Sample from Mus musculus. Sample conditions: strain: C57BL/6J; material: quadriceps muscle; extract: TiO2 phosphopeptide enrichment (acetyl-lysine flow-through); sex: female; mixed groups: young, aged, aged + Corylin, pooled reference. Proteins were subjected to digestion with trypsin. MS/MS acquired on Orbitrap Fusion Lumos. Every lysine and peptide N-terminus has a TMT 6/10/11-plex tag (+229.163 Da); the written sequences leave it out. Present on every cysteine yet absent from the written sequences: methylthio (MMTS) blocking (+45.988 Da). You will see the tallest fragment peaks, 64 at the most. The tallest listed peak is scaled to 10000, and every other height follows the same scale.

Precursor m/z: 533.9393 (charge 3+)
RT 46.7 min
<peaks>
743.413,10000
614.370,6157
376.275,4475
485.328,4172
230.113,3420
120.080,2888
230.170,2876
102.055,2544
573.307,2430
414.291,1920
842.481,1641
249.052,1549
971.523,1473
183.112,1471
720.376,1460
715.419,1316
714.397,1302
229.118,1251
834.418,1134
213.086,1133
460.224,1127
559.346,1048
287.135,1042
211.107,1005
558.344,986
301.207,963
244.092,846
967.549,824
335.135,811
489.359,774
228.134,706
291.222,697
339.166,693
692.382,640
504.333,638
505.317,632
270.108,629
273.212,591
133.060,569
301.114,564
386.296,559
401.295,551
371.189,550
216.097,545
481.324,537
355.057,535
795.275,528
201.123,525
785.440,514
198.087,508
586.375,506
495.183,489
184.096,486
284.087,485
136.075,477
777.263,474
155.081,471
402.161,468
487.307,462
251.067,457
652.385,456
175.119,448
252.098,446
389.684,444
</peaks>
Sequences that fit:
* ALAEEVEVQDGPN | very strong
Modified residues: only the fixed ones; Elemental formula: C65[13C]4H111N16[15N]O26; Mass error: -1.9 ppm; Intensity explained: 58%; Bonds covered: 11 of 12; From protein: Cytochrome c1, heme protein, mitochondrial (Cyc1, Q9D0M3); Termini: one end was not made by the enzyme; Residues the ladder does not order: V8-Q9
Explained peaks: 102.055 (E immonium) | 133.060 (y1) | 155.081 (GP internal) | 201.123 (EV-CO internal) | 211.107 (EV-H2O internal) | 213.086 (y2-NH3) | 216.097 (QD-CO internal) | 228.134 (VQ internal) | 229.118 (EV internal) | 230.113 (y2) | 230.170 (tag ion) | 244.092 (QD internal) | 270.108 (y3-NH3) | 273.212 (a1) | 287.135 (y3) | 301.114 (QDG internal) | 301.207 (b1) | 386.296 (a2) | 402.161 (y4) | 414.291 (b2) | 485.328 (b3) | 586.375 (a4) | 614.370 (b4) | 715.419 (a5) | 743.413 (b5) | 842.481 (b6) | 971.523 (b7)